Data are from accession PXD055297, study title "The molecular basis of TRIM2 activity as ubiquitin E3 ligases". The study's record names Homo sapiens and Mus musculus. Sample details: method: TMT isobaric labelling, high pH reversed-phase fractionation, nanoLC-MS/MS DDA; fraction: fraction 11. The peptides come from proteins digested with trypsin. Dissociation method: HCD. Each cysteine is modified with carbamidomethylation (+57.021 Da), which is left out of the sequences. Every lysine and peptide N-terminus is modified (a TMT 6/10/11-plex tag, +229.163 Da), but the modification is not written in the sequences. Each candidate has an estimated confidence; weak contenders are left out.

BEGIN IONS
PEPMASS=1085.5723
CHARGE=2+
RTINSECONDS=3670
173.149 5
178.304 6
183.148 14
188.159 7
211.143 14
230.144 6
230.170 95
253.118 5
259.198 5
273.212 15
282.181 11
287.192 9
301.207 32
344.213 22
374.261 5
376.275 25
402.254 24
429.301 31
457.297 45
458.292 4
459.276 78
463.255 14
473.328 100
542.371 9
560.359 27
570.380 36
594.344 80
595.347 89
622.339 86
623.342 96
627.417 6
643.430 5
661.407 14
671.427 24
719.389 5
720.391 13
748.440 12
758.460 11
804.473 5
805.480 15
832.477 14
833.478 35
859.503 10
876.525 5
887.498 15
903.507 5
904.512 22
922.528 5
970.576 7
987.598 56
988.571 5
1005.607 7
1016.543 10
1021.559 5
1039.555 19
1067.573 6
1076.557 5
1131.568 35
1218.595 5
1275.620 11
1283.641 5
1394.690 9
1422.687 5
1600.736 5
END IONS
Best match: GGLLTSEEDSGFSTSPK, 0.99
Modifications: only the fixed ones
Molecular formula: C88[13C]8H154N20[15N]2O34
Calculated monoisotopic mass: 2169.1207 Da
Precursor error: +4.3 ppm
Backbone bonds with an ion: 16 of 16
Precursor neutral mass: 2169.130 Da
Residues the ladder does not order: none
Assignments: 376.275 y1 +K, 473.328 y2 +P, 560.359 y3 +S, 661.407 y4 +T, 748.440 y5 +S, 1039.555 y8 +SGF, 1283.641 y10 +ED, 1600.736 y13 +TSE, 287.192 b1 +G, 344.213 b2 +G, 457.297 b3 +L, 570.380 b4 +L, 671.427 b5 +T, 758.460 b6 +S, 887.498 b7 +E, 1016.543 b8 +E, 1131.568 b9 +D, 1218.595 b10 +S, 1275.620 b11 +G, 1422.687 b12 +F, 1021.559 y8-H2O, 259.198 a1, 429.301 a3, 643.430 a5, 859.503 a7, 1394.690 a12, 1076.557 parent-H2O^2, 230.170 whole tag